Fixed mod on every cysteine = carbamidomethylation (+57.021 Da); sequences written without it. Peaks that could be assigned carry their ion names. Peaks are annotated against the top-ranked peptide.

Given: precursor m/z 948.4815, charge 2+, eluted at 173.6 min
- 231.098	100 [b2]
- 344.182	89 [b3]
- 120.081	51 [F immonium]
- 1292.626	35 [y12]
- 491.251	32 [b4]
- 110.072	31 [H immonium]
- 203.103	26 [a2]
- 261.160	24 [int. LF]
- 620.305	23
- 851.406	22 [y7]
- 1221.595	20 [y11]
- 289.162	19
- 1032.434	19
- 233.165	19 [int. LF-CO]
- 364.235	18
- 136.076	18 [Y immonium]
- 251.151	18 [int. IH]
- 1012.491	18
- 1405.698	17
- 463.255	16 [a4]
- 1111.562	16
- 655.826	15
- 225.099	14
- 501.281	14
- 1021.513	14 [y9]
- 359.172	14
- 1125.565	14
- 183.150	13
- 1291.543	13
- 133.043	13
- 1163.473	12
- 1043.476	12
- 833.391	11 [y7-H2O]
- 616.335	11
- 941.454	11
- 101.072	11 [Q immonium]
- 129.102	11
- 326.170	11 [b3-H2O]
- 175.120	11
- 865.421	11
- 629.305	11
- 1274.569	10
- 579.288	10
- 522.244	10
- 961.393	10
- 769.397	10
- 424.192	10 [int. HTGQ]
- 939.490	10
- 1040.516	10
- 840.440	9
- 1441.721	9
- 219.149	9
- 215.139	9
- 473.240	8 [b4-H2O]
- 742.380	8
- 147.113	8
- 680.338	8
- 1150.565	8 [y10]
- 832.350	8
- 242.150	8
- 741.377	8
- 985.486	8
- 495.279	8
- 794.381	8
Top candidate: TELFIAAEGIHTGQFVY
ID confidence: 99%
Close rivals: nothing close
Chemical formula: C89H130N20O26 | Calculated mass: 1894.9465 Da | Precursor mass error: +1.0 ppm | Intensity explained: 53% | Backbone bonds with an ion: 8 of 16

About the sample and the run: Sample details: organism: Gallus gallus; fraction: high-pH fraction 7. The digestion used trypsin. Instrument and fragmentation method: Q Exactive, HCD.